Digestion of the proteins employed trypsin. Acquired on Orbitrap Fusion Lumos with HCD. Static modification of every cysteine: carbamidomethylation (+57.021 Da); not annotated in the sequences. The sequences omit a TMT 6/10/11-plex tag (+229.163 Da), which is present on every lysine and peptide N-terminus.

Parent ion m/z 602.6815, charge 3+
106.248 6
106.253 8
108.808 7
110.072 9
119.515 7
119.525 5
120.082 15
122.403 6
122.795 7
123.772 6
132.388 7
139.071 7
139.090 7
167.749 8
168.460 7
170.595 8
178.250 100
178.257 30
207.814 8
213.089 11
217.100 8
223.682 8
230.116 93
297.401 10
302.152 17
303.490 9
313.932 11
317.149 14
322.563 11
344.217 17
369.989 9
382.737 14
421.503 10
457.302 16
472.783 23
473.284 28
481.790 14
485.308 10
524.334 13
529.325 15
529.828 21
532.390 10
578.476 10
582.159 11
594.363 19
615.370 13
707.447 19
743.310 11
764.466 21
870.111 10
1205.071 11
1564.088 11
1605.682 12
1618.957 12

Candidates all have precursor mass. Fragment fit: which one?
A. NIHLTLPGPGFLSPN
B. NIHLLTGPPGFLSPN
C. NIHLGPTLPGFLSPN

Which one? C, NIHLGPTLPGFLSPN. The b and y ions that match come to 7 for A, 7 for B and 10 for C.

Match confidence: 99%
Assignments: imm. H = 110.072; imm. F = 120.082; y2-NH3+ = 213.089; y2+ = 230.116; internal PGF = 302.152; y3+ = 317.149; b1+ = 344.217; b5++ = 382.737; b2+ = 457.302; b7-H2O++ = 472.783; b7++ = 481.790; b8-H2O++ = 529.325; b3+ = 594.363; b10++ = 615.370; b4+ = 707.447; b5+ = 764.466